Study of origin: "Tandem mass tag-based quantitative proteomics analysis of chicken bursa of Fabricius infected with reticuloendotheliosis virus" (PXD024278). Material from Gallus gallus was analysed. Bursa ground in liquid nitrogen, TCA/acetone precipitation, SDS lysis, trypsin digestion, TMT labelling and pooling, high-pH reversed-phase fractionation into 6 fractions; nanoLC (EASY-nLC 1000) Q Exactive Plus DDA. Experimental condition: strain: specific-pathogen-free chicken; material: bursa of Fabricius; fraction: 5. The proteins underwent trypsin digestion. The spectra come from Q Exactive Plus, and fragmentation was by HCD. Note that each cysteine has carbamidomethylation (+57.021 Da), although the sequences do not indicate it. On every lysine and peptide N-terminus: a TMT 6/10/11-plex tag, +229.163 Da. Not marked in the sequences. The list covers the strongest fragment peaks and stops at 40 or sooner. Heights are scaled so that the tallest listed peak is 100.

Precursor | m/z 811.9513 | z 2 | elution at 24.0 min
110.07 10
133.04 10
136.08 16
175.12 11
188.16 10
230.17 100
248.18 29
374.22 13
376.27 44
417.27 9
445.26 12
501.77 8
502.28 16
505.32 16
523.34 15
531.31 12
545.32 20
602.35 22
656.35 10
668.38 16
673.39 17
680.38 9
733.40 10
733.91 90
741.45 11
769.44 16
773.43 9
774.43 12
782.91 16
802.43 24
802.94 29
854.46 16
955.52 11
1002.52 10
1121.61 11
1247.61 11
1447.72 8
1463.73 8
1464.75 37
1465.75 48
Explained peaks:
230.17: whole tag
376.27: y1
802.94: parent-H2O++
136.08: imm. Y
668.38: y3
505.32: y2
502.28: b4
769.44: b7
854.46: y4
374.22: b2
445.26: b3
1121.61: y7
955.52: b8
1247.61: b10
656.35: b6
417.27: a3
Sequence: GSAGPGLWYEK - 0.99
Monoisotopic mass: 1621.8870 Da
Precursor error: +0.7 ppm
Explained intensity: 43%
Bonds covered: 8 of 10
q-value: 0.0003
Observed mass: 1621.888 Da